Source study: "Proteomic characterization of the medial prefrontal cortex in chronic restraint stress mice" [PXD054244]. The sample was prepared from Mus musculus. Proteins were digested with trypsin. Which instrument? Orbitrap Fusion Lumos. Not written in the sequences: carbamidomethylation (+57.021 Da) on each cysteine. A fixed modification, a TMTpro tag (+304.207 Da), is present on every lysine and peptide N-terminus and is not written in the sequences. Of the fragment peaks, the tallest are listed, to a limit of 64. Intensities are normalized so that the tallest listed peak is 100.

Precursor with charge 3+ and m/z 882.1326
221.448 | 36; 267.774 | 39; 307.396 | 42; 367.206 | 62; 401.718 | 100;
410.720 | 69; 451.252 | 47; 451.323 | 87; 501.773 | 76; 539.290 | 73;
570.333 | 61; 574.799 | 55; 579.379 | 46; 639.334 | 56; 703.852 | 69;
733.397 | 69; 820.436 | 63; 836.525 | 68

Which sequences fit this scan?
GHAYSVTGAEEVESSGSLQK
Probability correct: 99%

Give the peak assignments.
367.206 b4++
401.718 b5-H2O++
410.720 b5++
451.252 b6-H2O++
451.323 y1
501.773 b7-H2O++
539.290 b8++
570.333 b3
574.799 b9++
579.379 y2
639.334 b10++
703.852 b11++
733.397 b4
820.436 b5
836.525 y5